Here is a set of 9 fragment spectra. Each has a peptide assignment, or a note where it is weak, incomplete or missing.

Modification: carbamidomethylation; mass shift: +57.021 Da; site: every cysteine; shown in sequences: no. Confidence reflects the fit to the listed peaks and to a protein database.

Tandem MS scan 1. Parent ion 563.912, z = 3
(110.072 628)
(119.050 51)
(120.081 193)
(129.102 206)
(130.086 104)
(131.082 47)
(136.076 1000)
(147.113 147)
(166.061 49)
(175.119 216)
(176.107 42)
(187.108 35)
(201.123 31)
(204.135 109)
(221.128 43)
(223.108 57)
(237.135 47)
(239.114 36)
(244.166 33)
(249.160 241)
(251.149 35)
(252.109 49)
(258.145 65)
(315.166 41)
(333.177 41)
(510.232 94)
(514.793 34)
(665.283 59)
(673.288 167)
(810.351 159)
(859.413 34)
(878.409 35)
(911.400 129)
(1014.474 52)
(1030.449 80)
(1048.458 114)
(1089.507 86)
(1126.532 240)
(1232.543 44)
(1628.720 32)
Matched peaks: 175.119 (y(1) +R); 510.232 (y(4) +GYD); 673.288 (y(5) +Y); 810.351 (y(6) +H); 911.400 (y(7) +T); 1048.458 (y(8) +H); 1030.449 (y(8)-H2O); 1232.543 (y(10)-CH4SO); 249.160 (a(2)); 239.114 (internal-HT); 110.072 (H immonium); 136.076 (Y immonium)
Peptide: YLDTM(+15.99)HTHYGYDR at M+2 - very high

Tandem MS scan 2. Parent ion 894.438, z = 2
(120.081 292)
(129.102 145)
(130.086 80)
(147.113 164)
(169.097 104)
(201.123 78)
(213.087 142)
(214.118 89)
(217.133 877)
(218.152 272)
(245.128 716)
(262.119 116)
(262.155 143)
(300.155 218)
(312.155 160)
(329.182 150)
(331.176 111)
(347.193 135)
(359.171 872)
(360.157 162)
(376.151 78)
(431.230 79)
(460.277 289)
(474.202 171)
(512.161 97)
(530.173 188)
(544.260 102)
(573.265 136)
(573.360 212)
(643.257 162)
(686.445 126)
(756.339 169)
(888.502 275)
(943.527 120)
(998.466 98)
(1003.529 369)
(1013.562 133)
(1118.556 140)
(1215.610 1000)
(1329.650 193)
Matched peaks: 147.113 (y(1) +K); 218.152 (y(2) +A); 347.193 (y(3) +E); 460.277 (y(4) +L); 573.360 (y(5) +I); 686.445 (y(6) +I); 888.502 (y(8) +SD); 1003.529 (y(9) +N(+0.98)); 1118.556 (y(10) +D); 1215.610 (y(11) +P); 1329.650 (y(12) +N); 312.155 (b(3) +VDP); 573.265 (b(5) +FN); 129.102 (y(1)-H2O); 130.086 (y(1)-NH3); 201.123 (y(2)-NH3); 329.182 (y(3)-H2O); 213.087 (internal-DP); 217.133 (internal-PF-CO); 245.128 (internal-PF); 262.119 (internal-FN); 359.171 (internal-PFN); 360.157 (internal-DPF); 530.173 (internal-PDN(+0.98)SD); 643.257 (internal-PDN(+0.98)SDI); 120.081 (F immonium)
Peptide: VDPFNPDN(+0.98)SDIILEAK - very high

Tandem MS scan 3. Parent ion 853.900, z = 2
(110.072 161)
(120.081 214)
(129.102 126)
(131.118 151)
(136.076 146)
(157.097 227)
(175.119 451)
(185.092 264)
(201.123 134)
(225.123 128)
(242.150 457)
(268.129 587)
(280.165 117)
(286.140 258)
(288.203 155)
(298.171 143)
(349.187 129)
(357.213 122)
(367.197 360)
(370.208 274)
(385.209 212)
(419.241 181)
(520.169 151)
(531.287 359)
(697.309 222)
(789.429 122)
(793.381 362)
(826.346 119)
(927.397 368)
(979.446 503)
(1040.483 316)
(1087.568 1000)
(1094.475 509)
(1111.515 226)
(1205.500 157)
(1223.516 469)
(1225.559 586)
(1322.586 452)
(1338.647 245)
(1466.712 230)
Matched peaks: 175.119 (y(1) +R); 288.203 (y(2) +L); 531.287 (y(4) +NE); 793.381 (y(6) +FD); 979.446 (y(8) +AD); 1094.475 (y(9) +N(+0.98)); 1223.516 (y(10) +E); 1322.586 (y(11) +V); 185.092 (b(2) +SP); 286.140 (b(3) +T); 385.209 (b(4) +V); 1205.500 (y(10)-H2O); 268.129 (b(3)-H2O); 367.197 (b(4)-H2O); 157.097 (a(2)); 357.213 (a(4)); 201.123 (internal-TV); 120.081 (F immonium)
Peptide: SPTVVEN(+0.98)ADFDNELR - very high

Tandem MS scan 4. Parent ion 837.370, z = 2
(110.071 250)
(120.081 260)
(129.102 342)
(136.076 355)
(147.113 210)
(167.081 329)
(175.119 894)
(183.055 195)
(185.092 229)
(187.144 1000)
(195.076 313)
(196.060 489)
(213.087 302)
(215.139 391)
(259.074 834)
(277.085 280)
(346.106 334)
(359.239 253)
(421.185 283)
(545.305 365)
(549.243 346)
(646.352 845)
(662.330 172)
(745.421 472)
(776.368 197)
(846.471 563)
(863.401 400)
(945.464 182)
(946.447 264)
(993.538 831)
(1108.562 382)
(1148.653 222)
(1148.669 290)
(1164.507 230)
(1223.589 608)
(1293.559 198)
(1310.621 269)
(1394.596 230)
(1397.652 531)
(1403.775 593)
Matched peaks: 175.119 (y(1) +R); 359.239 (y(3) +AL); 545.305 (y(5) +GE); 646.352 (y(6) +T); 745.421 (y(7) +V); 846.471 (y(8) +T); 993.538 (y(9) +F); 1108.562 (y(10) +D); 1223.589 (y(11) +N(+0.98)); 1310.621 (y(12) +S); 1397.652 (y(13) +S); 277.085 (b(2) +EM(+15.99)); 213.087 (b(2)-CH4SO); 259.074 (b(2)-H2O); 346.106 (b(3)-H2O); 120.081 (F immonium)
Peptide: EM(+15.99)SSN(+0.98)DFTVTGEALR - very high

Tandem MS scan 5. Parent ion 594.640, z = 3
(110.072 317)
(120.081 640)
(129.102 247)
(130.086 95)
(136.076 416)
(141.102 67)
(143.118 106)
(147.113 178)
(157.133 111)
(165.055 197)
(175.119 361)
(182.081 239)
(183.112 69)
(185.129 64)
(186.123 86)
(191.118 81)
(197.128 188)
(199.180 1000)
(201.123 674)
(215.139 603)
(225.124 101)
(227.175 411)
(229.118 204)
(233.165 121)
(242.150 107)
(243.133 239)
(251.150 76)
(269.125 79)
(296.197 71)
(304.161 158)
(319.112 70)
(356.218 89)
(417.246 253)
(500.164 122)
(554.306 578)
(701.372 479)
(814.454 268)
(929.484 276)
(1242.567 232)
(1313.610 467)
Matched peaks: 175.119 (y(1) +R); 304.161 (y(2) +E); 417.246 (y(3) +L); 554.306 (y(4) +H); 701.372 (y(5) +F); 814.454 (y(6) +L); 929.484 (y(7) +D); 1242.567 (y(10) +N(-17.03)TD); 1313.610 (y(11) +A); 227.175 (b(2) +LL); 356.218 (b(3) +E); 199.180 (a(2)); 157.133 (internal-LA-CO); 185.129 (internal-LA); 201.123 (internal-DL-CO); 215.139 (internal-LE-CO); 225.124 (internal-LE-H2O); 229.118 (internal-DL); 243.133 (internal-LE); 251.150 (internal-HL); 110.072 (H immonium); 120.081 (F immonium)
Peptide: LLELAN(-17.03)TDDLFHLER - moderate

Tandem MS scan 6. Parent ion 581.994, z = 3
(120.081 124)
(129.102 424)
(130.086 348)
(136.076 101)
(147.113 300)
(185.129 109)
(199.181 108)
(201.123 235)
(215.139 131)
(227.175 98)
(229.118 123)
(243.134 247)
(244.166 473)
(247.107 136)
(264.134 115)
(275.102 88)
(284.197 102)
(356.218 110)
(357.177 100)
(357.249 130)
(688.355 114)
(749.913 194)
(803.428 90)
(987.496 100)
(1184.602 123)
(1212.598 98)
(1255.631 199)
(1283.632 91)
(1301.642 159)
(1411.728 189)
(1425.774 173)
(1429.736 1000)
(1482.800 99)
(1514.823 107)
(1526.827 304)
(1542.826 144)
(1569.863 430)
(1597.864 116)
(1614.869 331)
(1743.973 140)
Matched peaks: 147.113 (y(1) +K); 244.166 (y(2) +P); 1514.823 (y(14)); 129.102 (y(1)-H2O); 130.086 (y(1)-NH3)
Peptide: AGVINVLQEDAPPPPPK at M+2 - low; alternatively LLTLCEILVSM(+15.99)PLPK at M+1 - very low
More than one peptide fits the precursor and some of the fragments.

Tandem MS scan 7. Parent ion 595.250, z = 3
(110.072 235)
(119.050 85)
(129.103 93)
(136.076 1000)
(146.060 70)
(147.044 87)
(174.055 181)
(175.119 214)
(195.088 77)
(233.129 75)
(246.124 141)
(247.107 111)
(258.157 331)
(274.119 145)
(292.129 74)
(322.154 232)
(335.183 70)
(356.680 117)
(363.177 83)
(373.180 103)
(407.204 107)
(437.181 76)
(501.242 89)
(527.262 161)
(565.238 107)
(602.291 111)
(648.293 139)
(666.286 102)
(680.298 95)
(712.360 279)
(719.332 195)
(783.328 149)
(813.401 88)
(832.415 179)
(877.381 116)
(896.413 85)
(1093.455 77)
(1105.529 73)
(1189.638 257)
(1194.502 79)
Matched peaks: 175.119 (y(1) +R); 322.154 (y(2) +M(+15.99)); 437.181 (y(3) +D); 565.238 (y(4) +Q); 666.286 (y(5) +T); 258.157 (y(2)-CH4SO); 373.180 (y(3)-CH4SO); 501.242 (y(4)-CH4SO); 274.119 (y(4)-H2O 2+); 602.291 (y(5)-CH4SO); 877.381 (y(7)-CH4SO); 1093.455 (y(9)-CH4SO); 1194.502 (y(10)-CH4SO); 233.129 (a(2)); 363.177 (internal-PAGH); 110.072 (H immonium); 136.076 (Y immonium)
Peptide: YPAGHTTDGW(+31.99)TQDM(+15.99)R - very low

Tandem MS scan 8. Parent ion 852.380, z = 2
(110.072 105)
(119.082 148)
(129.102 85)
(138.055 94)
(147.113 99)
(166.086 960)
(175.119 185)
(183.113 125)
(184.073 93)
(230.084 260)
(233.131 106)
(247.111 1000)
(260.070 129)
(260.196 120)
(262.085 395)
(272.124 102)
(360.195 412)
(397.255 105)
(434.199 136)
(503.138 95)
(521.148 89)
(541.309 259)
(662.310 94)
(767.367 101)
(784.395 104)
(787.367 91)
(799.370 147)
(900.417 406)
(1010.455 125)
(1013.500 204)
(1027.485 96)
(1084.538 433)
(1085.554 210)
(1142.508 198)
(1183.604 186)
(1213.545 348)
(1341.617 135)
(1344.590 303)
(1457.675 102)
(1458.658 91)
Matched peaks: 147.113 (y(1) +K); 260.196 (y(2) +I); 397.255 (y(3) +H); 541.309 (y(5) +GS); 784.395 (y(7) +QD); 1027.485 (y(9) +QD); 1142.508 (y(10) +D); 1213.545 (y(11) +A); 1344.590 (y(12) +M); 1457.675 (y(13) +I); 247.111 (b(2) +VM(+15.99)); 360.195 (b(3) +I); 129.102 (y(1)-H2O); 767.367 (y(7)-NH3); 1010.455 (y(9)-NH3); 183.113 (b(2)-CH4SO); 110.072 (H immonium)
Peptide: VM(+15.99)IMADQDQDGSHIK - high

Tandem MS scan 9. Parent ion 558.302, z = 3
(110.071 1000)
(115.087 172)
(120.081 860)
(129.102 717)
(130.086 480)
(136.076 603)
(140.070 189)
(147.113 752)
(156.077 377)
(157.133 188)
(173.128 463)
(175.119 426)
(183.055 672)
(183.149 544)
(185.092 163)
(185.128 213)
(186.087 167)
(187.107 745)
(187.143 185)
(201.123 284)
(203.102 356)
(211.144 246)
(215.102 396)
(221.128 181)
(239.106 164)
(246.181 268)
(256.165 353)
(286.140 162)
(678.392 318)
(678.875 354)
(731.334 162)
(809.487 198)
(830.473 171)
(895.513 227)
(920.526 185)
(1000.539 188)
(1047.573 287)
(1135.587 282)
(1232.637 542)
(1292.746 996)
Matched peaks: 147.113 (y(1) +K); 246.181 (y(2) +V); 809.487 (y(8)); 678.875 (y(12) 2+); 201.123 (b(2) +LS); 129.102 (y(1)-H2O); 130.086 (y(1)-NH3); 1292.746 (y(12)-CH4SO); 173.128 (a(2)); 120.081 (F immonium)
Peptide: LSDPM(+15.99)FRPPAIGQVK at M+1 - high

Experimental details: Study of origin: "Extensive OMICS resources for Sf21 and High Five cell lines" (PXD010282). The study covers Spodoptera frugiperda and Trichoplusia ni. Protein cleavage by trypsin. Fragments with a clear isotope pattern were recalculated as singly charged ions.